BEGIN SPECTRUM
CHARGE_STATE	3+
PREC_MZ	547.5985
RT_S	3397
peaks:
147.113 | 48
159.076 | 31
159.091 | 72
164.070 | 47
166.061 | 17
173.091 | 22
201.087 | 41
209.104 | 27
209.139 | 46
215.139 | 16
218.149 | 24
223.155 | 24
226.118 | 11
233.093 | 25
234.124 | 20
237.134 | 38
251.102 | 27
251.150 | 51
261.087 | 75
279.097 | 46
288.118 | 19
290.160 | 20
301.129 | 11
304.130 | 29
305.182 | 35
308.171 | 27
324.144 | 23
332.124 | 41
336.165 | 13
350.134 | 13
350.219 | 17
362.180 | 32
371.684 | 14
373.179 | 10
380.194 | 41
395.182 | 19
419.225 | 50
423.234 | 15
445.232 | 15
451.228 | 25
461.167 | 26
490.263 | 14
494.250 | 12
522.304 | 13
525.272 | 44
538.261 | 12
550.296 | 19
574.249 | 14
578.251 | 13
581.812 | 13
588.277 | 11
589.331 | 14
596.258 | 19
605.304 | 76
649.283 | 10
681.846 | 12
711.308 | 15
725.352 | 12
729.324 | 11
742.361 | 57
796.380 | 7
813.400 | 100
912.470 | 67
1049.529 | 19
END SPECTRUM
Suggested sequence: (fo)-YSAELHVAHWNSAK
Reliability: medium, 65%
Other candidates: YS(fo)AELHVAHWNSAK - very low, 20%
These differ only in where the modification sits.
Source protein: Carbonic anhydrase 1 (CA1, P00915); Residues: 115-128; Taxon: Homo sapiens
Peaks accounted for for the first candidate: 147.113 = y1; 159.076 = internal SA; 159.091 = imm W; 164.070 = a1; 173.091 = internal AE-28; 201.087 = internal AE; 209.104 = internal AH; 209.139 = internal HV-28; 218.149 = y2; 223.155 = internal LH-28; 237.134 = internal HV; 251.102 = a2; 251.150 = internal LH; 261.087 = b2-18; 279.097 = b2; 288.118 = internal SAE; 301.129 = internal WN; 305.182 = y3; 308.171 = internal HVA; 324.144 = internal HW; 332.124 = b3-18; 350.134 = b3; 350.219 = internal LHV; 362.180 = internal ELH-18; 371.684 = y6^2; 380.194 = internal ELH; 395.182 = internal AHW; 419.225 = y4; 445.232 = internal HVAH; 451.228 = internal AELH; 461.167 = b4-18; 494.250 = internal VAHW; 525.272 = y9^2; 574.249 = b5-18; 581.812 = y10^2; 588.277 = y5-17; 605.304 = y5; 681.846 = y12^2; 711.308 = b6-18; 729.324 = b6; 742.361 = y6; 796.380 = y7-17; 813.400 = y7; 912.470 = y8; 1049.529 = y9

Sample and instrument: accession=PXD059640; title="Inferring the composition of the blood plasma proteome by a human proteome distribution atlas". The sample was sourced from Homo sapiens. The proteins were cleaved with trypsin. Mass spectrometer Q Exactive, fragmentation HCD.